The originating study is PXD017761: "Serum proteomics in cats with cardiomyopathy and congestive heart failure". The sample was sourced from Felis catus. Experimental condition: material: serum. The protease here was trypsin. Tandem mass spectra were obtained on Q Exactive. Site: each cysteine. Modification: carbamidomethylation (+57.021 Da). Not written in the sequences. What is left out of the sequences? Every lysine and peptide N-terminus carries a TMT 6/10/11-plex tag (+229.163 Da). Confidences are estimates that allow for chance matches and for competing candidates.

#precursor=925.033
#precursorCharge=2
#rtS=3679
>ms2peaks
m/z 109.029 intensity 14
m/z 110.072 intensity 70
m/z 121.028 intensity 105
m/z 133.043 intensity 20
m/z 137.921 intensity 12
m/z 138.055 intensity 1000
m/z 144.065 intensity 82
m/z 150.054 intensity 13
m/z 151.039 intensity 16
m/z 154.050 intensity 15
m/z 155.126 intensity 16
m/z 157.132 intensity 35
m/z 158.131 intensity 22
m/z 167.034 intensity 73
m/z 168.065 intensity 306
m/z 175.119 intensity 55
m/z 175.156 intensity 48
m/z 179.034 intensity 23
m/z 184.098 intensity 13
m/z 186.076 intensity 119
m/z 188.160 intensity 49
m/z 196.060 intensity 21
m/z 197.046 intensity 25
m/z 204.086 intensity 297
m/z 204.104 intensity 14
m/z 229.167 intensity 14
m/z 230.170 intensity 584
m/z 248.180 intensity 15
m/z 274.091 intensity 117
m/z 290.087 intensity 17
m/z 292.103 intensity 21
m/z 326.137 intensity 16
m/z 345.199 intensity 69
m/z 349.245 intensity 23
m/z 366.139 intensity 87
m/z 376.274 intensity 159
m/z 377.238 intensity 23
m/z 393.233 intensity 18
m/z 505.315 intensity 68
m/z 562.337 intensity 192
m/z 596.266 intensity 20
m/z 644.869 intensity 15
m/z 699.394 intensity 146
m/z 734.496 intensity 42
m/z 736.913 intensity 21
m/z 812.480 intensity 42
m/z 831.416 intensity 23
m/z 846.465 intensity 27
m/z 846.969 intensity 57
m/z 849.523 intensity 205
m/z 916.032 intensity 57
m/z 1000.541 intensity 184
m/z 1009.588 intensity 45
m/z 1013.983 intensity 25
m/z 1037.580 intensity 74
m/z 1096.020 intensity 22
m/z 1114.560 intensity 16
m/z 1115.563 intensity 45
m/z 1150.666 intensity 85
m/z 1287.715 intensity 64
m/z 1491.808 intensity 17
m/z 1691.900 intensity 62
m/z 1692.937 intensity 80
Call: FKDGMLHGEK
Probability correct: 99%
Lower-ranked matches: n/a
Modifications: only the fixed ones | Molecular formula: C75[13C]12H140N17[15N]3O21S | Calculated monoisotopic mass: 1848.0536 Da | Source protein: Beta-2-glycoprotein 1 (APOH, A0ABI7X0V5) | Protein positions: 286-295 | Neutral mass: 1848.051 Da | Stretches of unproven order: G4-M5
Assignments:
m/z 110.072: immonium H
m/z 230.170: tag ion
m/z 349.245: a1
m/z 376.274: y1
m/z 377.238: b1
m/z 505.315: y2
m/z 562.337: y3
m/z 699.394: y4
m/z 734.496: b2
m/z 736.913: y9++
m/z 812.480: y5
m/z 849.523: b3
m/z 916.032: parent-H2O++
m/z 1000.541: y7
m/z 1009.588: a5
m/z 1037.580: b5
m/z 1115.563: y8
m/z 1150.666: b6
m/z 1287.715: b7